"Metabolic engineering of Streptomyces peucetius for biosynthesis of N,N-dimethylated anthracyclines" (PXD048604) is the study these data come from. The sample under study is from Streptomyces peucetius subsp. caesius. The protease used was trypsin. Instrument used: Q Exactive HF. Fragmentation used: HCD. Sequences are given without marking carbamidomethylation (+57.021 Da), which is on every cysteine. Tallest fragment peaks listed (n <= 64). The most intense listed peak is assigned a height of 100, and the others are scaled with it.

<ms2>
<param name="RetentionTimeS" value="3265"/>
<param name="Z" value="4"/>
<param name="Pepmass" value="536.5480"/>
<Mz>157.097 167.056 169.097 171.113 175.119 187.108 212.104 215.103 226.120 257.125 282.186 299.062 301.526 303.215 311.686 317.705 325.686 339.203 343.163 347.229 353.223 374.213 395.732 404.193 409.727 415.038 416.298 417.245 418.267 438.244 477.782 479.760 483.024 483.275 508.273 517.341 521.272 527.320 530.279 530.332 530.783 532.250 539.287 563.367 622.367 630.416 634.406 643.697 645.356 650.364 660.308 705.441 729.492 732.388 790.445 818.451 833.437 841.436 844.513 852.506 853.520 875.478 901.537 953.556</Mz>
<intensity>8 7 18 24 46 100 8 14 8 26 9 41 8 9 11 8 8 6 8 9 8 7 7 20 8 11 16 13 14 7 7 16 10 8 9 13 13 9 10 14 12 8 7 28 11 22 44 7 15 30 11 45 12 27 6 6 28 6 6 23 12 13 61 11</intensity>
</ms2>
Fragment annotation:
175.12,y1
187.11,a2
215.10,b2
226.12,int PAG
282.19,y4^2
303.22,y2
317.71,y5^2
339.20,int LPAG
353.22,y6^2
416.30,y3
483.02,y18^4
483.28,y18^4+i
563.37,y4
634.41,y5
643.70,y18^3
650.36,int PADRPL
705.44,y6
852.51,y7
953.56,y8
Likeliest peptide: DVPADRPLPAGTTFAAFLKR (confidence 0.90)
Cleavages seen: 9 of 19
Measured neutral mass: 2142.163 Da